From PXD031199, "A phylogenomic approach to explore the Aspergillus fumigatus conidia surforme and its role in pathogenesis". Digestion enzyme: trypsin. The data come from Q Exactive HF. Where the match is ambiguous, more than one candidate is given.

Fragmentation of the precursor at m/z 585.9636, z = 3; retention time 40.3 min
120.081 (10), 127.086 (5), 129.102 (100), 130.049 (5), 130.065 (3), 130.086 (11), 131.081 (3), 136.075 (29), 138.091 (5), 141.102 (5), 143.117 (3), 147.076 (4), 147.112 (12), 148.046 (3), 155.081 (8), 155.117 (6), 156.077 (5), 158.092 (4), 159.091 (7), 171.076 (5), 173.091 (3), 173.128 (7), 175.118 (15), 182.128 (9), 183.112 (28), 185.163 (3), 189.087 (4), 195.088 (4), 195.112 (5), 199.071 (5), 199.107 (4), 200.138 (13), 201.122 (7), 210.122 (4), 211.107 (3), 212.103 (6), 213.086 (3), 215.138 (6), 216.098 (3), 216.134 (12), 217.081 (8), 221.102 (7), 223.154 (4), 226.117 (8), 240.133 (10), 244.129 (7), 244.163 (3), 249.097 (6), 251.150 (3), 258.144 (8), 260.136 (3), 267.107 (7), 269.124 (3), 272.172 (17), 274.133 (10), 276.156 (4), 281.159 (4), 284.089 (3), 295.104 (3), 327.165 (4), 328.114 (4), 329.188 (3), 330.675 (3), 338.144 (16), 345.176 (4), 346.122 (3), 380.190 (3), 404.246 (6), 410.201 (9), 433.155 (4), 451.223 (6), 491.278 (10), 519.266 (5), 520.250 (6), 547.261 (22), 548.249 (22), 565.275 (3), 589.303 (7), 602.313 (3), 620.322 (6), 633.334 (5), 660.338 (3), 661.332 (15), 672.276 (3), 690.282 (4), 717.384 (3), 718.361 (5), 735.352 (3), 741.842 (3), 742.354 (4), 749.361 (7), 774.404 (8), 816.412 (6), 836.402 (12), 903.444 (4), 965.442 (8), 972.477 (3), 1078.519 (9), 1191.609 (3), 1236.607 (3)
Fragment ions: 147.112 -> y1 +K | 276.156 -> y2 +E | 404.246 -> y3 +K | 491.278 -> y4 +S | 620.322 -> y5 +E | 749.361 -> y6 +E | 836.402 -> y7 +S | 965.442 -> y8 +E | 1078.519 -> y9 +L | 1191.609 -> y10 +I | 565.275 -> b5 | 129.102 -> y1-H2O | 130.086 -> y1-NH3 | 258.144 -> y2-H2O | 602.313 -> y5-H2O | 210.122 -> b2-H2O | 211.107 -> b2-NH3 | 281.159 -> b3-H2O | 410.201 -> b4-H2O | 547.261 -> b5-H2O | 548.249 -> b5-NH3 | 274.133 -> b5-H2O++ | 660.338 -> b6-H2O | 661.332 -> b6-NH3 | 330.675 -> b6-H2O++ | 774.404 -> b7-NH3 | 903.444 -> b8-NH3 | 200.138 -> a2 | 327.165 -> internal ESK-H2O | 328.114 -> internal ESE-H2O | 338.144 -> internal AEH | 345.176 -> internal ESK | 346.122 -> internal ESE | 380.190 -> internal EHI | 433.155 -> internal SEES
Interpretation: QVAEHILESEESKEK
Posterior probability: 99%
Mods: none
Elemental formula: C74H122N20O29
Mass error: +0.2 ppm
Backbone bonds with an ion: 10 of 14
Neutral mass: 1754.869 Da